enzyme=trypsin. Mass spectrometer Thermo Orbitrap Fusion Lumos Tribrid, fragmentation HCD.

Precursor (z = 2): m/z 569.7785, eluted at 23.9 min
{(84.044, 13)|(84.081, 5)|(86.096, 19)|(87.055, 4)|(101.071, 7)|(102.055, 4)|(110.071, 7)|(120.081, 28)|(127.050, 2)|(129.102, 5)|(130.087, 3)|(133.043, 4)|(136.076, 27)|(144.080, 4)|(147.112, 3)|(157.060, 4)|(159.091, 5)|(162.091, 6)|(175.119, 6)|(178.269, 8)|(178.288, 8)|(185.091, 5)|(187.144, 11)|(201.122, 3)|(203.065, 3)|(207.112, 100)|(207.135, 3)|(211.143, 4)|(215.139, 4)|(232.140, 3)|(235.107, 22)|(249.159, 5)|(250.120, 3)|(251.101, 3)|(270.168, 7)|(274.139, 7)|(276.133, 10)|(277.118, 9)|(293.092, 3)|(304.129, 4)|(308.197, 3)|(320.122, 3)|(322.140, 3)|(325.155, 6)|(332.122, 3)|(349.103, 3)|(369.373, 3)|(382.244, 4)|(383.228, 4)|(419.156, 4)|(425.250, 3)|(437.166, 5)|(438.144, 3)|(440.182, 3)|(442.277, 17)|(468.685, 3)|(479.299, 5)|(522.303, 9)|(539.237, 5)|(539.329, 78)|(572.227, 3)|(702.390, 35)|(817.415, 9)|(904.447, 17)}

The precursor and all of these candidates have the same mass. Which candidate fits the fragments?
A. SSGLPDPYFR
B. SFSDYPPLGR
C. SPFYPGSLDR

Candidate B, SFSDYPPLGR.

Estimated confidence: 99%
Annotation: 175.119 = y1; 232.140 = y2; 442.277 = y4; 539.329 = y5; 270.168 = y5^2+; 702.390 = y6; 817.415 = y7; 904.447 = y8; 235.107 = b2; 322.140 = b3; 437.166 = b4; 425.250 = y4-NH3; 522.303 = y5-NH3; 304.129 = b3-H2O; 419.156 = b4-H2O; 207.112 = a2; 203.065 = int SD; 211.143 = int PL; 308.197 = int PPL; 86.096 = Imm-L/I; 120.081 = Imm-F; 136.076 = Imm-Y